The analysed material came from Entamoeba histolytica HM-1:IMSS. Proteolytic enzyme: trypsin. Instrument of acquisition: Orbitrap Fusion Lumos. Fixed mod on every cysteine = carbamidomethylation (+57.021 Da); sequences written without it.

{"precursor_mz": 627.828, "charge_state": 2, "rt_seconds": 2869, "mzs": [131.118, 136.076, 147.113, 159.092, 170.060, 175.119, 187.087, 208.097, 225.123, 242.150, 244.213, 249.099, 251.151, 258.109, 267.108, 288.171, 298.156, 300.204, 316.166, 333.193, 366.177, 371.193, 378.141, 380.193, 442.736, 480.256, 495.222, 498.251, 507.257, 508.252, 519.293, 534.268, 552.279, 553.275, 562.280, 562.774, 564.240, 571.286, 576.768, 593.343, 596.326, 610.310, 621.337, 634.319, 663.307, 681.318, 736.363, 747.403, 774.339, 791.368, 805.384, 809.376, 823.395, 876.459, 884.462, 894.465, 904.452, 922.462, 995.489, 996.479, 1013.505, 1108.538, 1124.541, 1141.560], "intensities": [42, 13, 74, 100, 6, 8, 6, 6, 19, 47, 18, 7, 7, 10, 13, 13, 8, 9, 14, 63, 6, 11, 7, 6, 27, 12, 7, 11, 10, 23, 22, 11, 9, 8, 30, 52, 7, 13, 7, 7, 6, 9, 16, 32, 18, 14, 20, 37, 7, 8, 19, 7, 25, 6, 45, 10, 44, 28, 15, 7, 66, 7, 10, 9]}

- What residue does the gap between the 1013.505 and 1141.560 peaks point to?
  A residue mass of 128.059, that of glutamine (Q), matches the observed gap of 128.055.

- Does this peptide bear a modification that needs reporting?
  No modification to report.

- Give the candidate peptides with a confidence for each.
  IQEHIDSVWK
Probability correct: 99%

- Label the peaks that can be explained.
  147.113 is y1 | 159.092 is immonium W | 225.123 is b2-17 | 242.150 is b2 | 249.099 is internal-EH-18 | 251.151 is internal-HI | 258.109 is internal-QE | 267.108 is internal-EH | 316.166 is y2-17 | 333.193 is y2 | 366.177 is internal-HID | 371.193 is b3 | 380.193 is internal-EHI | 442.736 is y7^2 | 480.256 is a4 | 495.222 is internal-EHID | 498.251 is y8-18^2 | 507.257 is y8^2 | 508.252 is b4 | 519.293 is y4 | 562.280 is y9-18^2 | 562.774 is y9-17^2 | 571.286 is y9^2 | 593.343 is a5 | 621.337 is b5 | 634.319 is y5 | 736.363 is b6 | 747.403 is y6 | 805.384 is b7-18 | 823.395 is b7 | 884.462 is y7 | 894.465 is a8 | 904.452 is b8-18 | 922.462 is b8 | 995.489 is y8-18 | 996.479 is y8-17 | 1013.505 is y8 | 1108.538 is b9 | 1124.541 is y9-17 | 1141.560 is y9